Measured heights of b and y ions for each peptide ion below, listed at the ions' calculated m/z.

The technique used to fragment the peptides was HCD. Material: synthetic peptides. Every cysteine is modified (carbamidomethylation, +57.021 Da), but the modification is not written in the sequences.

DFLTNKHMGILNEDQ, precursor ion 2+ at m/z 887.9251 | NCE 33
147.076;100 y1
262.103;32 y2
263.103;54 b2
376.187;12 b3
391.146;8 y3
505.189;9 y4
522.750;14 b9²⁺
757.377;7 b13²⁺
814.891;11 b14²⁺
1056.478;8 y9
1157.577;12 b10

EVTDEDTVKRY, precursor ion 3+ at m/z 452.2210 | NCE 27
182.081;2 y1
229.118;3 b2
233.642;1 y3²⁺
283.176;1 y4²⁺
333.700;5 y5²⁺
338.182;3 y2
391.214;7 y6²⁺
445.193;1 b4
455.735;29 y7²⁺
466.277;6 y3
509.240;1 b9²⁺
513.249;61 y8²⁺
563.772;100 y9²⁺
565.346;4 y4
613.307;2 y10²⁺
666.393;5 y5
781.420;5 y6
910.463;4 y7
1025.490;1 y8

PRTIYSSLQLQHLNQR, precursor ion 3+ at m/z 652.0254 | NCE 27
175.119;15 y1
254.161;7 b2
303.178;5 y2
334.185;35 y5²⁺
359.698;2 b6²⁺
398.215;7 y6²⁺
403.214;8 b7²⁺
417.220;38 y3
454.757;14 y7²⁺
459.756;6 b8²⁺
518.786;10 y8²⁺
523.785;39 b9²⁺
530.305;48 y4
575.328;6 y9²⁺
580.327;17 b10²⁺
618.844;5 y10²⁺
631.356;10 b5
644.356;15 b11²⁺
662.360;4 y11²⁺
667.363;100 y5
712.886;33 b12²⁺
718.388;8 b6
743.892;3 y12²⁺
769.428;18 b13²⁺
795.422;67 y6
805.420;33 b7
826.449;7 b14²⁺
850.958;10 y14²⁺
908.506;40 y7
918.504;35 b8
1036.565;16 y8
1046.563;32 b9
1149.649;2 y9
1159.647;15 b10
1287.706;18 b11

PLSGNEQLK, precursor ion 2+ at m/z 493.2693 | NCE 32
147.113;21 y1
211.144;22 b2
260.197;4 y2
388.255;4 y3
469.241;5 b5
598.283;4 b6
688.362;13 y6
726.342;4 b7
775.394;100 y7
888.479;44 y8